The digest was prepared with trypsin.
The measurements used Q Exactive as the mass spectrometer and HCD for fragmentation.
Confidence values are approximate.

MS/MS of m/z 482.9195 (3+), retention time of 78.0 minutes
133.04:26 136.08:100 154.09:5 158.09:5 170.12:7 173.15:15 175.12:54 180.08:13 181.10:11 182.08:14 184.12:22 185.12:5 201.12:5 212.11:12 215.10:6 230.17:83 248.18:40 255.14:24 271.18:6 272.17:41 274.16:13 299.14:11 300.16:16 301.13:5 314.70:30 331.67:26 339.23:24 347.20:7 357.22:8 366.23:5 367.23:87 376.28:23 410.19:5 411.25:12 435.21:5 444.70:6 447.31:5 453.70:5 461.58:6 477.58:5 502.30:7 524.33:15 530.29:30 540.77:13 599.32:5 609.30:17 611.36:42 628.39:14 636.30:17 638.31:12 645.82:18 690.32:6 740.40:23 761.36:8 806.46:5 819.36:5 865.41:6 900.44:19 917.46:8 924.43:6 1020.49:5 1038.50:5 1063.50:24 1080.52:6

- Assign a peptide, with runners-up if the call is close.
  (tmt)-HYC(cam)ESLRPR (99%)

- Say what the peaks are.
  136.08 (Imm-Y), 367.23 (b(1)), 230.17 (intact tag), 175.12 (y(1)), 611.36 (y(5)-NH3), 272.17 (y(2)), 314.70 (y(5)(2+)), 530.29 (b(2)), 133.04 (Imm-C(cam)), 1063.50 (y(8)-NH3), 255.14 (y(2)-NH3), 339.23 (a(1)), 740.40 (y(6)-NH3), 184.12 (b(1)(2+)), 900.44 (y(7)-NH3), 524.33 (y(4)-NH3), 628.39 (y(5)), 540.77 (y(8)(2+)), 411.25 (y(3)-NH3), 357.22 (int(SLR)), 917.46 (y(7)), 502.30 (a(2)), 271.18 (y(4)(2+)), 690.32 (b(3)), 444.70 (b(5)-H2O(2+)), 1080.52 (y(8)), 453.70 (b(5)(2+)), 410.19 (b(4)(2+)), 201.12 (int(SL)), 158.09 (y(1)-NH3), 819.36 (b(4))

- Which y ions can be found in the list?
  y1, y2, y4, y5, y7 and y8.

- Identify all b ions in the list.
  b1, b2, b3, b4 and b5.